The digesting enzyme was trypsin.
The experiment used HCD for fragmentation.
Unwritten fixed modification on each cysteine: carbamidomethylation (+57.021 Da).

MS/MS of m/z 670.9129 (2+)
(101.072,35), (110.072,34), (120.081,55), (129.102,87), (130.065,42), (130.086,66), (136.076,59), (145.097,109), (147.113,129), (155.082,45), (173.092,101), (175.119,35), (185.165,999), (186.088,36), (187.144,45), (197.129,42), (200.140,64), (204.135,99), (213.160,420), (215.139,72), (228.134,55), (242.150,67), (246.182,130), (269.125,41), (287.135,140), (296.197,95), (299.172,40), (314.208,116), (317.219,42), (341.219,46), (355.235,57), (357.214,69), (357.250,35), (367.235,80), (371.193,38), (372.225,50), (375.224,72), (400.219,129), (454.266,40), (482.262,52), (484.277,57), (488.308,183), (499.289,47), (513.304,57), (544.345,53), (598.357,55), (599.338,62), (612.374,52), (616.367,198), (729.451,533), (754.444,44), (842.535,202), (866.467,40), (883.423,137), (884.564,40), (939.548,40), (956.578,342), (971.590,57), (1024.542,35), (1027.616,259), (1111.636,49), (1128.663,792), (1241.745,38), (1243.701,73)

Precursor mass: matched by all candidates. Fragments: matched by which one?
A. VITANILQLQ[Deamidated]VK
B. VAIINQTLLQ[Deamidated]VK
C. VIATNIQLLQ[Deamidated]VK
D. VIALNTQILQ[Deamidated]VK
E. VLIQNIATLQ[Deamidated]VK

Final answer: A, VITANILQLQ[Deamidated]VK. A count of matched b and y ions gives 15 for A, 5 for B, 12 for C, 9 for D and 7 for E.

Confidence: confident, 99%
Assigned peaks: y1 147.113 | y2 246.182 | y3 375.224 | y4 488.308 | y5 616.367 | y6 729.451 | y7 842.535 | y8 956.578 | y9 1027.616 | y10 1128.663 | y11 1241.745 | b2 213.160 | b3 314.208 | b5 499.289 | b6 612.374 | y1-H2O 129.102 | y1-NH3 130.086 | y3-H2O 357.214 | y5-NH3 599.338 | y8-NH3 939.548 | y10-NH3 1111.636 | b3-H2O 296.197 | b4-H2O 367.235 | b5-NH3 482.262 | a2 185.165 | int TA-CO 145.097 | int TA 173.092 | int AN 186.088 | int IT-CO 187.144 | int IT-H2O 197.129 | int NI-CO 200.140 | int IT 215.139 | int NI 228.134 | int LQ 242.150 | int TAN 287.135 | int ANI 299.172 | int NIL 341.219 | int ILQ 355.235 | int QLQ[Deamidated] 371.193 | int ITAN 400.219 | int LQLQ[Deamidated] 484.277 | imm Q 101.072
Probably co-isolated: PGGGTSGGLLGGLLGK/2 at m/z 670.88, with b2 155.082 | y2 204.135 | b4 269.125 | y3 317.219 | y6 544.345 | y11 971.590 | b13 1024.542 | y15 1243.701